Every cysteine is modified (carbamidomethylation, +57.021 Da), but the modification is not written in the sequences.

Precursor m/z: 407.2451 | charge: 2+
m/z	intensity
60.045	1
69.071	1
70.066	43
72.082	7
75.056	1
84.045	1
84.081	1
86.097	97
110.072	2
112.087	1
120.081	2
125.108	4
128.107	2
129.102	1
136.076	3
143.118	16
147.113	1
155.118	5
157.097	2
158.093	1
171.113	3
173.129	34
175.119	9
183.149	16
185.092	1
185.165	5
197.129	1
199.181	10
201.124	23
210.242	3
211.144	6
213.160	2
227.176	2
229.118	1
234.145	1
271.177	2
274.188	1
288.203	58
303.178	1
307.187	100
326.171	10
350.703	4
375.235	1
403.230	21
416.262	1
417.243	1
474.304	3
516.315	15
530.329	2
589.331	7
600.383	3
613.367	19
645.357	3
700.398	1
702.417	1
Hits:
* LSPLDIR 99%
Chemical formula: C36H64N10O11
Mass error: +0.1 ppm
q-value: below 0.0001
From protein: NAD-reducing hydrogenase HoxS subunit alpha (hoxF, P22317)
Residues: 47-53
Precursor neutral mass: 812.476 Da
Explained peaks:
60.045	1	imm(S)
69.071	1	none
70.066	43	imm(P)
72.082	7	none
75.056	1	none
84.045	1	none
84.081	1	none
86.097	97	imm(L/I)
110.072	2	none
112.087	1	imm(R-NH3)
120.081	2	none
125.108	4	none
128.107	2	none
129.102	1	none
136.076	3	none
143.118	16	none
147.113	1	none
155.118	5	none
157.097	2	SP-CO internal
158.093	1	y1-NH3
171.113	3	none
173.129	34	a2
175.119	9	y1
183.149	16	PL-CO internal
185.092	1	SP internal
185.165	5	none
197.129	1	none
199.181	10	none
201.124	23	b2
210.242	3	none
211.144	6	PL internal
213.160	2	none
227.176	2	none
229.118	1	LD internal
234.145	1	none
271.177	2	y2-NH3
274.188	1	none
288.203	58	y2
303.178	1	none
307.187	100	y5(2+)
326.171	10	PLD internal
350.703	4	y6(2+)
375.235	1	none
403.230	21	y3
416.262	1	none
417.243	1	none
474.304	3	none
516.315	15	y4
530.329	2	none
589.331	7	none
600.383	3	none
613.367	19	y5
645.357	3	none
700.398	1	y6
702.417	1	none

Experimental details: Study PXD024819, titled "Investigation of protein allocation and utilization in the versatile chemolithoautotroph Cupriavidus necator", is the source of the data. The analysed material came from Cupriavidus necator H16. Sample conditions: strain: H16 (DSM 428); genome: GCA_000009285.2; material: whole cells; setting: chemostat steady state; medium: minimal medium, ammonium limitation (fructose carbon source); dilution rate: 0.25 per hour. Digestion protease: trypsin. The measurements used Q Exactive HF as the mass spectrometer and HCD for fragmentation.